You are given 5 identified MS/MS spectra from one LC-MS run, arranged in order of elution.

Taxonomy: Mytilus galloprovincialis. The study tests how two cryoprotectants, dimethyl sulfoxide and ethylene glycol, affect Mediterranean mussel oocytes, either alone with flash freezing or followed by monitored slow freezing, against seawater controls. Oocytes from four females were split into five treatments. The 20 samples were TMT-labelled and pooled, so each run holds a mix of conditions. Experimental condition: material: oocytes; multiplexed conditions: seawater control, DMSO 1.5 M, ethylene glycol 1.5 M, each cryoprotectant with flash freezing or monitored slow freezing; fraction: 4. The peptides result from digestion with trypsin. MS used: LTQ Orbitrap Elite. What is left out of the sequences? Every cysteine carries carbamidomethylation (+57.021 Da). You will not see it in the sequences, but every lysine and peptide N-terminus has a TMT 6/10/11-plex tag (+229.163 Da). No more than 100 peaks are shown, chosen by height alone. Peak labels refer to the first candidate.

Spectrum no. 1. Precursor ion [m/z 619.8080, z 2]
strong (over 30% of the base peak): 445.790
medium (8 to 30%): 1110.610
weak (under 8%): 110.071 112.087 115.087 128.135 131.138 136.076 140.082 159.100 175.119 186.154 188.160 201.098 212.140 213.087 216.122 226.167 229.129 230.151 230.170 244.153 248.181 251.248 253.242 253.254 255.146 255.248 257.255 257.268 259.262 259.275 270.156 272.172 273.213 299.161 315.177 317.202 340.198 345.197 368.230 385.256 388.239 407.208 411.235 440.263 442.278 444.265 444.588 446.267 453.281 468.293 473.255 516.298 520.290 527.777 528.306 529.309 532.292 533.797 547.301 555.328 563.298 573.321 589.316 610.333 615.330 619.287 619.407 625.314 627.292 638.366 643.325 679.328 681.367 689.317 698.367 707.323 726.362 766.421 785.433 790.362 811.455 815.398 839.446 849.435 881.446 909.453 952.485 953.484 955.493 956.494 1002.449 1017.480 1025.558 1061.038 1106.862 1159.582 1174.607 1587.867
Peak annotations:
175.119  y1 +R
272.172  y2 +P
385.256  y3 +I
532.292  y4 +M[Oxidation]
345.197  b1 +D
473.255  b2 +Q
707.323  b4 +M[Oxidation]S
255.146  y2-NH3
368.230  y3-NH3
468.293  y4-CH4SO
555.328  y5-CH4SO
643.325  b4-CH4SO
689.317  b4-H2O
790.362  b5-CH4SO
317.202  a1
679.328  a4
112.087  R-NH3 immonium
230.170  tag ion
128.135  tag reporter
131.138  tag reporter
Ranked matches:
#1 DQM[Oxidation]SM[Oxidation]IPR - 90%

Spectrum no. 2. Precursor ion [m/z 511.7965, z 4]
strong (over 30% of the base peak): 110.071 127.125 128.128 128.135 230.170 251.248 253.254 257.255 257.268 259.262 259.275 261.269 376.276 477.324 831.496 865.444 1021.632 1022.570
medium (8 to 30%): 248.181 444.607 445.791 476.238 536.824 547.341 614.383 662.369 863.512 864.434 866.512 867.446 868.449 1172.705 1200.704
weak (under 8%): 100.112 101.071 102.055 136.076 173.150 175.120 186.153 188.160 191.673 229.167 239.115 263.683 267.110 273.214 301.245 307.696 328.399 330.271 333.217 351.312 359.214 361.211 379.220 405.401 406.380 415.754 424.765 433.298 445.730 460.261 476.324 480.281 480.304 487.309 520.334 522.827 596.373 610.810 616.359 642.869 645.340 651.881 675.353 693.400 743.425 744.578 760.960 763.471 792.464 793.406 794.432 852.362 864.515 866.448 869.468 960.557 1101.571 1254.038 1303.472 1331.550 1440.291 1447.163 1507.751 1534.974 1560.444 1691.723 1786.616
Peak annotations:
376.276  y1 +K
477.324  y2 +T
614.383  y3 +H
307.696  y3++
743.425  y4 +E
359.214  b1 +E
831.496  b3 +KD
480.281  b4++ +Q
536.824  b5++ +L
1200.704  b6 +Q
596.373  y3-H2O
642.869  b7-NH3++
1172.705  a6
101.071  Q immonium
102.055  E immonium
110.071  H immonium
230.170  tag ion
127.125  tag reporter
128.128  tag reporter
128.135  tag reporter
Ranked matches:
#1 EKDQLQTEHTK - 99%

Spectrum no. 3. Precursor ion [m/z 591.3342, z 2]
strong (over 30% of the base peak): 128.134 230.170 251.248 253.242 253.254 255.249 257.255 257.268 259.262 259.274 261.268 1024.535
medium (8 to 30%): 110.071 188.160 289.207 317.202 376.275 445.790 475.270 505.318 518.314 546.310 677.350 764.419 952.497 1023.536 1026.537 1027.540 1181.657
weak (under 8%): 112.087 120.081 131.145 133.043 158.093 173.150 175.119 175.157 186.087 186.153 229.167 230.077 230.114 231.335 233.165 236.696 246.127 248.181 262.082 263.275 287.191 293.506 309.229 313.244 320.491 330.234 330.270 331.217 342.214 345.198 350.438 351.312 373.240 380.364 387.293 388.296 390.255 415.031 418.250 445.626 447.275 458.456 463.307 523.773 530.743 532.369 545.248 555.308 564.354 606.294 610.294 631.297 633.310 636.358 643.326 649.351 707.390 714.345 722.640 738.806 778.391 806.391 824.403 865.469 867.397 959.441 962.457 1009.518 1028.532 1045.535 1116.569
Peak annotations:
376.275  y1 +K
505.318  y2 +E
636.358  y3 +M
707.390  y4 +A
764.419  y5 +G
865.469  y6 +T
317.202  b1 +S
418.250  b2 +T
475.270  b3 +G
546.310  b4 +A
677.350  b5 +M
806.391  b6 +E
345.198  y4-H2O++
289.207  a1
390.255  a2
447.275  a3
518.314  a4
649.351  a5
778.391  a6
1181.657  parent
230.170  tag ion
128.134  tag reporter
131.145  tag reporter
Ranked matches:
#1 STGAMEK - 90%

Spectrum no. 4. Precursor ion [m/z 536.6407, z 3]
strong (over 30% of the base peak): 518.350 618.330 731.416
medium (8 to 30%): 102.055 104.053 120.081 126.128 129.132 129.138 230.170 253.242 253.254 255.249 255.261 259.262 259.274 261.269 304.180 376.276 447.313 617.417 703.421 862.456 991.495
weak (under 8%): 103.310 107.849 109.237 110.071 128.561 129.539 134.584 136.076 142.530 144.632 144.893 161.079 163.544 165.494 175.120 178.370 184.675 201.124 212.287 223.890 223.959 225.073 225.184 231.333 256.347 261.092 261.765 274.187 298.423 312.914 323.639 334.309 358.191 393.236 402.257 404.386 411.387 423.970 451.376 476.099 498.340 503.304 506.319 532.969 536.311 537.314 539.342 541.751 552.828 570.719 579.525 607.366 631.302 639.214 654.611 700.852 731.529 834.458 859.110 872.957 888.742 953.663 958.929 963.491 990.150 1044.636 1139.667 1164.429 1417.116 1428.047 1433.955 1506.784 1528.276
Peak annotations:
376.276  y1 +K
447.313  y2 +A
518.350  y3 +A
617.417  y4 +V
402.257  b2 +TA
503.304  b3 +T
618.330  b4 +D
731.416  b5 +L
862.456  b6 +M
991.495  b7 +E
703.421  a5
834.458  a6
261.092  int(ME)
102.055  E immonium
104.053  M immonium
230.170  tag ion
126.128  tag reporter
129.132  tag reporter
129.138  tag reporter
Ranked matches:
#1 TATDLMEVAAK - 99%

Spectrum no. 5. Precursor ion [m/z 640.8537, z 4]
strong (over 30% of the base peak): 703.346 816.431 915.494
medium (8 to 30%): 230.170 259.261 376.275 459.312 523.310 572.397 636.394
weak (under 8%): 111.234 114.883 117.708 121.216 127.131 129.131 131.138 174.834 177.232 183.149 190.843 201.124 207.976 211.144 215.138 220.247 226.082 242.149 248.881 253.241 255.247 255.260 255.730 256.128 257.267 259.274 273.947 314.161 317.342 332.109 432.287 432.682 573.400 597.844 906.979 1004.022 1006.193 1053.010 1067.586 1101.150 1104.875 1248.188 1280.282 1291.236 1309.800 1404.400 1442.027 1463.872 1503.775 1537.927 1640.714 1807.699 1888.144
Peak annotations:
376.275  y1 +K
523.310  y2 +M[Oxidation]
636.394  y3 +I
703.346  b5
816.431  b6 +L
915.494  b7 +V
459.312  y2-CH4SO
572.397  y3-CH4SO
183.149  int(PL-CO)
211.144  int(PL)
215.138  int(LT)
242.149  int(IQ)
332.109  int(TDD)
230.170  tag ion
127.131  tag reporter
129.131  tag reporter
131.138  tag reporter
573.400  y3-CH4SO iso1
Ranked matches:
#1 DAATDLVIQNPLTDDIIM[Oxidation]K - 90%